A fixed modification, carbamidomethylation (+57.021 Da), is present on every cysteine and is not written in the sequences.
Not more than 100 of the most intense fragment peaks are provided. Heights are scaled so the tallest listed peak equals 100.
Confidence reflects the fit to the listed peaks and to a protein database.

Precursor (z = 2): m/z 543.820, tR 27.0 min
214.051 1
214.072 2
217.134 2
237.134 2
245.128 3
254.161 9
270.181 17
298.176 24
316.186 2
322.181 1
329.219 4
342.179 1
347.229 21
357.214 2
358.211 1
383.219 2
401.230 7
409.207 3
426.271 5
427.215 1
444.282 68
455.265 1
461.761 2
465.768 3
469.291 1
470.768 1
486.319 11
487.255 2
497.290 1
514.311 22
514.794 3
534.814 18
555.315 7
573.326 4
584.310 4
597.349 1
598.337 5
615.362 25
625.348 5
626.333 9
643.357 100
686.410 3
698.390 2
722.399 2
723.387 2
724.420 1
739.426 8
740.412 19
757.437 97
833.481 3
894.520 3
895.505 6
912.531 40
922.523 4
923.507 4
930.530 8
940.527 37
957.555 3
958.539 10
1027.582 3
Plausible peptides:
  RPFLEPK(lac)K, leaning, 75%
Measured neutral mass: 1085.625 Da
Ions assigned: 217.13 internal-PF-CO; 237.13 b(2)-NH3; 245.13 internal-PF; 254.16 b(2); 270.18 internal-PK(lac)-CO; 298.18 internal-PK(lac); 322.18 b(5)++; 329.22 y(2)-H2O; 347.23 y(2); 358.21 internal-PFL; 383.22 b(3)-H2O; 401.23 b(3); 426.27 y(3)-H2O; 444.28 y(3); 461.76 b(7)-H2O++; 465.77 y(7)++; 470.77 b(7)++; 486.32 a(4); 487.26 internal-PFLE; 497.29 b(4)-NH3; 514.31 b(4); 534.81 parent-H2O++; 555.32 y(4)-H2O; 573.33 y(4); 584.31 internal-PFLEP; 615.36 a(5); 625.35 b(5)-H2O; 626.33 b(5)-NH3; 643.36 b(5); 686.41 y(5); 722.40 b(6)-H2O; 723.39 b(6)-NH3; 740.41 b(6); 833.48 y(6); 912.53 a(7); 922.52 b(7)-H2O; 923.51 b(7)-NH3; 930.53 y(7); 940.53 b(7)

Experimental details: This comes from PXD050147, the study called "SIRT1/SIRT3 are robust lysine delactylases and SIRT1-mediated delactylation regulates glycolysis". The sample was sourced from Homo sapiens. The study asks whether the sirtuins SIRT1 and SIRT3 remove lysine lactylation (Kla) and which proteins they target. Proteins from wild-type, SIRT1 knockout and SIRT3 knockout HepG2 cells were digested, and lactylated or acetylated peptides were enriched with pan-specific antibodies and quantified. Sample conditions: strain: HepG2; material: cells; health: hepatoblastoma; genotype: SIRT1 knockout; extract: lysine lactylation peptide enrichment (pan anti-Kla). For digestion, trypsin was used. The spectra come from Q Exactive HF, and fragmentation was by HCD.